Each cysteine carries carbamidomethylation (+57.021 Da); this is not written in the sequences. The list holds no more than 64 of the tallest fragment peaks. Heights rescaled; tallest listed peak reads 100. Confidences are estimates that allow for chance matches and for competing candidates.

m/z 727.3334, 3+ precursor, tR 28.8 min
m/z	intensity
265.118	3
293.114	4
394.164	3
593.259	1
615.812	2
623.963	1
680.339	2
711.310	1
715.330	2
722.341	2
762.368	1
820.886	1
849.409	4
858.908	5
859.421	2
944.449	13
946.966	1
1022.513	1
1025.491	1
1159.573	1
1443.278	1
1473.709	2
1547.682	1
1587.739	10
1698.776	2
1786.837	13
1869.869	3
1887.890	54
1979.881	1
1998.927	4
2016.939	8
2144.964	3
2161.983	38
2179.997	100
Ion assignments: y6 = 762.368, y8 = 1022.513, y9 = 1159.573, y10++ = 615.812, y13 = 1473.709, y14 = 1587.739, y16 = 1786.837, y17 = 1887.890, y17++ = 944.449, y18 = 2016.939, b2 = 293.114, b3 = 394.164, b5 = 593.259, b14 = 1547.682, y15-NH3 = 1698.776, y15-H2O++ = 849.409, y17-H2O = 1869.869, y18-H2O = 1998.927, a2 = 265.118, p = 2179.997
Putative peptide: YETAQNN[Deamidated]GAAHFLEHMAFK
ID confidence: 75%
Next best: nothing close
Neutral mass: 2178.978 Da

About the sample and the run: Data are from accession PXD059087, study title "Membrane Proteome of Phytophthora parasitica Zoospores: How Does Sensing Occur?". The sample was prepared from Phytophthora nicotianae. The sample: material: zoospore flagella membrane fraction; time: zoospore stage; medium: V8 liquid medium, then 2% water agar for 7 days, zoospores released in water; extract: membrane-enriched (Mem-PER), SDS-PAGE gel band in-gel tryptic digest. Digest: trypsin. These spectra were measured on timsTOF Pro.